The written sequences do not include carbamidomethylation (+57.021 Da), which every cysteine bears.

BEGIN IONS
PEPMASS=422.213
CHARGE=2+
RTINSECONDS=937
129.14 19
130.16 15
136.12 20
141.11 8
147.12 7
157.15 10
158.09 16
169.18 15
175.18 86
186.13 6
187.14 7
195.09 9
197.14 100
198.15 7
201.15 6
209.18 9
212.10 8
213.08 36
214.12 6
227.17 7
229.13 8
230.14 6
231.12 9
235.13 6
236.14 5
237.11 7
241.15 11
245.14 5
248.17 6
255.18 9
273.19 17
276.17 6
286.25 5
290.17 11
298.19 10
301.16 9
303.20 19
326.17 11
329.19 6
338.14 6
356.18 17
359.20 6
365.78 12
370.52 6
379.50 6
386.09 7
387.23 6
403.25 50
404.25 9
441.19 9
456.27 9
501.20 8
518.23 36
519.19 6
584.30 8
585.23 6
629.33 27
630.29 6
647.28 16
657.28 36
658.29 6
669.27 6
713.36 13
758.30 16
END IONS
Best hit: DLPDEVR - uncertain, 50%; or EVPDLDR - outside chance, 5%; or another sequence or form - uncertain, 45%
The evidence is split between these peptides.
Observed mass: 842.411 Da
What each peak is under the best match: 157.15 [y(1)-H2O] | 158.09 [y(1)-NH3] | 175.18 [y(1)] | 201.15 [a(2)] | 229.13 [b(2)] | 298.19 [a(3)] | 326.17 [b(3)] | 403.25 [y(3)] | 404.25 [y(3) 13C] | 441.19 [b(4)] | 501.20 [y(4)-NH3] | 518.23 [y(4)] | 519.19 [y(4) 13C] | 669.27 [b(6)]

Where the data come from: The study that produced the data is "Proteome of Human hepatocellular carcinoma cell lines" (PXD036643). The sample comes from Homo sapiens. Sample conditions: run type: fraction series; strain: HCCLM3; material: cultured cells; health: hepatocellular carcinoma; medium: DMEM with 10% fetal bovine serum; extract: whole-cell lysate tryptic peptides, high-pH reversed-phase fractionated; fraction: 1. The digest was prepared with trypsin. Acquisition: HCD on Q Exactive HF. Fragment tolerance: 0.5 m/z.